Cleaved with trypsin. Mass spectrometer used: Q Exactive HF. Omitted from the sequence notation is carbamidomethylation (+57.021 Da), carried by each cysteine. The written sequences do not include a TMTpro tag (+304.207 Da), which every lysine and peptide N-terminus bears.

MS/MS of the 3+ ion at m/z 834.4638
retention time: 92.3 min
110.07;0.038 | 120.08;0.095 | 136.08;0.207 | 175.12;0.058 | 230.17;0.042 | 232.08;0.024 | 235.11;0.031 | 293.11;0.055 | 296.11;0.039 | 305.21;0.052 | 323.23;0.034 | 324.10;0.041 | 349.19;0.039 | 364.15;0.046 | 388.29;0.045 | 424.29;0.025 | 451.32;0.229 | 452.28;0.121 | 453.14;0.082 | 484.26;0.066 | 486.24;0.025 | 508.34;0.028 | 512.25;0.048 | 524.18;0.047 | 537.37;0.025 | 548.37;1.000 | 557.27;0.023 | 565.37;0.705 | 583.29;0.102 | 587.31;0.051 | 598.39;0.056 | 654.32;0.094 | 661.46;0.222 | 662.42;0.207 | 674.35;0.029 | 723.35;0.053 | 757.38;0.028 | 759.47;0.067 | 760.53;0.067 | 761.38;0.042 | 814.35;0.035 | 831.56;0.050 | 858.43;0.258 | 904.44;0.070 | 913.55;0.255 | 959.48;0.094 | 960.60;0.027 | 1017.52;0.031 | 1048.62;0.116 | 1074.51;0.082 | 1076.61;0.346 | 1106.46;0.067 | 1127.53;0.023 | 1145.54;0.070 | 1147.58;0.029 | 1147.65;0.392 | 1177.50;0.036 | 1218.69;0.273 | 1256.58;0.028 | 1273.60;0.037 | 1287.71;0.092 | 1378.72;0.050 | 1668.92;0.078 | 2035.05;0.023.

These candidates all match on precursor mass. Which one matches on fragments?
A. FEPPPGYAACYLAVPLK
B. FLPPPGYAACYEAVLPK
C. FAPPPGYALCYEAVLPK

FLPPPGYAACYEAVLPK, candidate B. The matched b and y ions number 5 for A, 15 for B and 9 for C.

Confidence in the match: 99%
Annotation: 548.37 y2 | 565.37 b2 | 1147.65 b8 | 1076.61 b7 | 1218.69 b9 | 913.55 b6 | 451.32 y1 | 661.46 y3 | 136.08 imm. Y | 662.42 b3 | 452.28 b1 | 1048.62 a7 | 583.29 int(PPPGYA) | 120.08 imm. F | 453.14 int(CYE) | 759.47 b4 | 760.53 y4 | 293.11 int(YE) | 305.21 cleaved tag | 831.56 y5 | 1378.72 b10 | 512.25 int(PPPGY) | 524.18 int(ACYE) | 364.15 int(YEA) | 324.10 int(CY) | 296.11 int(CY-CO) | 349.19 int(PPPG) | 235.11 int(YA) | 960.60 y6 | 537.37 a2 | 424.29 a1 | 486.24 int(PPGYA) | 232.08 int(AC) | 557.27 int(PPGYAA)